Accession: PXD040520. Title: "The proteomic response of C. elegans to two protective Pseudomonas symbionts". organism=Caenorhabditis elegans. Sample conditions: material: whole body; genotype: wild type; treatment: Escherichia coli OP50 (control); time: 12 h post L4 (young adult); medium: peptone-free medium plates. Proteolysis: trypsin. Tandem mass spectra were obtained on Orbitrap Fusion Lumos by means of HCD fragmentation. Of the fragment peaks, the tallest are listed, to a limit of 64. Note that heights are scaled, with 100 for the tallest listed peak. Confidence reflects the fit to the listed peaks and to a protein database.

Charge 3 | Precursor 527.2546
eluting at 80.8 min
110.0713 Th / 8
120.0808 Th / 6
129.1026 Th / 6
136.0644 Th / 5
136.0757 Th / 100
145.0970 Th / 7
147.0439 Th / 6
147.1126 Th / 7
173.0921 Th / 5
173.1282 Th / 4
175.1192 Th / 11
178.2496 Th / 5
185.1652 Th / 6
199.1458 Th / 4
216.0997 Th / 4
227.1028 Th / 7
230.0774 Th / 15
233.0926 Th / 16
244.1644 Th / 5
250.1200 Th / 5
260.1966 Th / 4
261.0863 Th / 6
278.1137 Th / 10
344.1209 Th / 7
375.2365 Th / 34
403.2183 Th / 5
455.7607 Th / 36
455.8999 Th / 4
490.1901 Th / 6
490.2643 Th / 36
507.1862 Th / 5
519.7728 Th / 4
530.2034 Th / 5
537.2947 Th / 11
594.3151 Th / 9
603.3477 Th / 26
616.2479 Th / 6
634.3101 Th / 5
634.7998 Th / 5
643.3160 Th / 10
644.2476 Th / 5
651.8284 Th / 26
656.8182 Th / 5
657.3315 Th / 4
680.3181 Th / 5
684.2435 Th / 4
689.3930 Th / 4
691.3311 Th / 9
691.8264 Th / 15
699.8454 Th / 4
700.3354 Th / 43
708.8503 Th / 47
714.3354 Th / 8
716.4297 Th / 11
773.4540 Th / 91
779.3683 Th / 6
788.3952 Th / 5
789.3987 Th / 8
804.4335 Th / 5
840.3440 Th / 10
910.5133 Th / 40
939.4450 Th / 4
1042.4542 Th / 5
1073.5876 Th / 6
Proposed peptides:
1. YNDNYHGLIDTVR - very high, 99%
Elemental formula: C69H102N20O23
Monoisotopic mass: 1578.7427 Da
Bonds covered: 11 of 12
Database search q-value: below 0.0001
Protein match: Alpha-carbonic anhydrase domain-containing protein (cah-4, Q21614)
Residues: 179-191
Order not shown by the fragments: T11-V12
Labelled peaks:
175.1192 → y1
375.2365 → y3
490.2643 → y4
603.3477 → y5
716.4297 → y6
773.4540 → y7
910.5133 → y8
455.7607 → y8^2+
1073.5876 → y9
537.2947 → y9^2+
594.3151 → y10^2+
651.8284 → y11^2+
708.8503 → y12^2+
278.1137 → b2
507.1862 → b4
643.3160 → y11-NH3^2+
699.8454 → y12-H2O^2+
700.3354 → y12-NH3^2+
261.0863 → b2-NH3
250.1200 → a2
230.0774 → ND internal
344.1209 → NDN internal
530.2034 → DNYH internal
110.0713 → Imm-H
136.0757 → Imm-Y